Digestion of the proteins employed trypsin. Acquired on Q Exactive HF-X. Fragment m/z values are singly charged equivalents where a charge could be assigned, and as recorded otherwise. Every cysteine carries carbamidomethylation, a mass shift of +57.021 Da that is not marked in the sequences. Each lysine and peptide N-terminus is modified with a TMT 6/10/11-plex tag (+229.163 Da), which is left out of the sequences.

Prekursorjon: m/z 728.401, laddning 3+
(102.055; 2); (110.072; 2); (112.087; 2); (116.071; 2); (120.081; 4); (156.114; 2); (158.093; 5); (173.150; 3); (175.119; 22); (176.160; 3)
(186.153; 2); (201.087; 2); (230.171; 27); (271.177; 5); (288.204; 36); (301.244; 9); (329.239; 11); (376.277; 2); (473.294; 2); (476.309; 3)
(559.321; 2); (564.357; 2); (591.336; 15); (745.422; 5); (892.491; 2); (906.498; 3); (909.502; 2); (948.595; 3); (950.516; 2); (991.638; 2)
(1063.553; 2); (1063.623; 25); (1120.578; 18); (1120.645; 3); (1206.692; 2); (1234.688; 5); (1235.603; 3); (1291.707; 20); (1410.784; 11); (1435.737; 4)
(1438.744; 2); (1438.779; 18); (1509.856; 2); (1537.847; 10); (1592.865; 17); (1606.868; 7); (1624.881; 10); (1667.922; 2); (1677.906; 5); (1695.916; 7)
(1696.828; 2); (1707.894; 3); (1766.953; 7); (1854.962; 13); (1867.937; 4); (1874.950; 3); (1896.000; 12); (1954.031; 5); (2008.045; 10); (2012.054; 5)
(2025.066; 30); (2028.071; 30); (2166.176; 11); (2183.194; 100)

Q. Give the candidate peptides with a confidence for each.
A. VFDKDGNGFVSAAELR [almost certain]

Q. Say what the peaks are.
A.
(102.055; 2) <Imm-E>; (110.072; 2) <?>; (112.087; 2) <Imm-R-NH3>; (116.071; 2) <?>; (120.081; 4) <Imm-F>; (156.114; 2) <?>; (158.093; 5) <y1-NH3>; (173.150; 3) <?>; (175.119; 22) <y1>; (176.160; 3) <?>
(186.153; 2) <?>; (201.087; 2) <int(AE)>; (230.171; 27) <tag ion>; (271.177; 5) <y2-NH3>; (288.204; 36) <y2>; (301.244; 9) <a1>; (329.239; 11) <b1>; (376.277; 2) <?>; (473.294; 2) <int(DK)>; (476.309; 3) <b2>
(559.321; 2) <y5>; (564.357; 2) <?>; (591.336; 15) <b3>; (745.422; 5) <y7>; (892.491; 2) <y8>; (906.498; 3) <?>; (909.502; 2) <?>; (948.595; 3) <b4>; (950.516; 2) <?>; (991.638; 2) <?>
(1063.553; 2) <y10>; (1063.623; 25) <b5>; (1120.578; 18) <y11>; (1120.645; 3) <b6>; (1206.692; 2) <a7>; (1234.688; 5) <b7>; (1235.603; 3) <y12>; (1291.707; 20) <b8>; (1410.784; 11) <a9>; (1435.737; 4) <?>
(1438.744; 2) <?>; (1438.779; 18) <b9>; (1509.856; 2) <a10>; (1537.847; 10) <b10>; (1592.865; 17) <y13>; (1606.868; 7) <b11-H2O>; (1624.881; 10) <b11>; (1667.922; 2) <a12>; (1677.906; 5) <b12-H2O>; (1695.916; 7) <b12>
(1696.828; 2) <?>; (1707.894; 3) <y14>; (1766.953; 7) <b13>; (1854.962; 13) <y15>; (1867.937; 4) <?>; (1874.950; 3) <?>; (1896.000; 12) <b14>; (1954.031; 5) <?>; (2008.045; 10) <?>; (2012.054; 5) <?>
(2025.066; 30) <?>; (2028.071; 30) <?>; (2166.176; 11) <?>; (2183.194; 100) <precursor>

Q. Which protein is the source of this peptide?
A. Calmodulin-like protein 3 (CALML3, P27482), residues 92 to 107.

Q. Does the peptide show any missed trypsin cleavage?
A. Yes: after K4 (1 in all).